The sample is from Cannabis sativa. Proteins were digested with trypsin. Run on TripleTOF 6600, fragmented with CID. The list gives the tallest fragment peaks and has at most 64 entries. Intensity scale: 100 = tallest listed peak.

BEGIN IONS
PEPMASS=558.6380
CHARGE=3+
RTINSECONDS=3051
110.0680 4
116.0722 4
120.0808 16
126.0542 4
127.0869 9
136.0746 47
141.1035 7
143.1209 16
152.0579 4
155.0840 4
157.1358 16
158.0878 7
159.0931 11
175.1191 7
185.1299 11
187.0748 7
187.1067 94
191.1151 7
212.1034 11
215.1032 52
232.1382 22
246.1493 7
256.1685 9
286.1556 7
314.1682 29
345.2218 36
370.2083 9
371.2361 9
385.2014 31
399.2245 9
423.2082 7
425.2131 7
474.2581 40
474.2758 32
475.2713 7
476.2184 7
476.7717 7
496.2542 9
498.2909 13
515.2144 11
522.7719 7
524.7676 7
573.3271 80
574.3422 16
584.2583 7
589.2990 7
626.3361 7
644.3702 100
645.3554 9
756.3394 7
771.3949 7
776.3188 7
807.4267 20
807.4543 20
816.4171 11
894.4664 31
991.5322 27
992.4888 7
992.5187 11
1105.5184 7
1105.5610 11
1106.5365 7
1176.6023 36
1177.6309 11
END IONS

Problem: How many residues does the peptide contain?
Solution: It has 17 residues.

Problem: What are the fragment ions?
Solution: 175.12 y1+ +R | 232.14 y2+ +G | 345.22 y3+ +L | 474.28 y4+ +E | 573.33 y5+ +V | 644.37 y6+ +A | 807.43 y7+ +Y | 894.47 y8+ +S | 991.53 y9+ +P | 496.25 y9++ | 524.77 y10++ +G | 1105.56 y11+ +G | 1176.60 y12+ +A | 645.36 y13++ +L | 215.10 b2+ +DV | 314.17 b3+ +V | 385.20 b4+ +A | 498.29 b5+ +L | 187.11 a2+ | 185.13 internal AL | 212.10 internal GGP | 399.22 internal VELG | 136.07 imm Y

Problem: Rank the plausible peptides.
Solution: DVVALAGGPSYAVELGR
Confidence: 0.99